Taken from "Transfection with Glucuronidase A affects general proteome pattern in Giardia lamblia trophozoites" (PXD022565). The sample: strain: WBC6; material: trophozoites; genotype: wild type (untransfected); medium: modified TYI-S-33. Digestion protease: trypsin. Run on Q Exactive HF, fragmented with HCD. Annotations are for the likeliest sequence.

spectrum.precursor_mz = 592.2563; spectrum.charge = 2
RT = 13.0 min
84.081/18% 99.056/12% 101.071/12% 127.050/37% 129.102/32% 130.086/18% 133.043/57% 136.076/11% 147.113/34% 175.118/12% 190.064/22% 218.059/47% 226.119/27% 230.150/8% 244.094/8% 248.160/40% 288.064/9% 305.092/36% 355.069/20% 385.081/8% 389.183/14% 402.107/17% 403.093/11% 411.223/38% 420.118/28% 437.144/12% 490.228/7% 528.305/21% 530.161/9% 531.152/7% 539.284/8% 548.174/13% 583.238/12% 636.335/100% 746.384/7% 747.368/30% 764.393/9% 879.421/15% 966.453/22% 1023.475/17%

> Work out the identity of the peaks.
y1 +K: 147.113
y2 +T: 248.160
y3 +Y: 411.223
y4 +Q: 539.284
y5 +P: 636.335
y6 +Q: 764.393
y7 +D: 879.421
y8 +S: 966.453
y9 +G: 1023.475
b2 +C[+57.0215]G: 218.059
b3 +S: 305.092
b4 +D: 420.118
b5 +Q: 548.174
y1-H2O: 129.102
y1-NH3: 130.086
y2-H2O: 230.150
y6-H2O: 746.384
y6-NH3: 747.368
b4-H2O: 402.107
b5-H2O: 530.161
b5-NH3: 531.152
a1: 133.043
a2: 190.064
QP internal: 226.119
DQ internal: 244.094
PQY internal: 389.183
PQYT internal: 490.228
K-NH3 immonium: 84.081
Q immonium: 101.071
Y immonium: 136.076

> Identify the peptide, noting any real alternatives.
C[+57.0215]GSDQPQYTK
ID confidence: high

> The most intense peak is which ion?
Identity of m/z 636.335: y5 - the last 5 residues (PQYTK), charge 1+.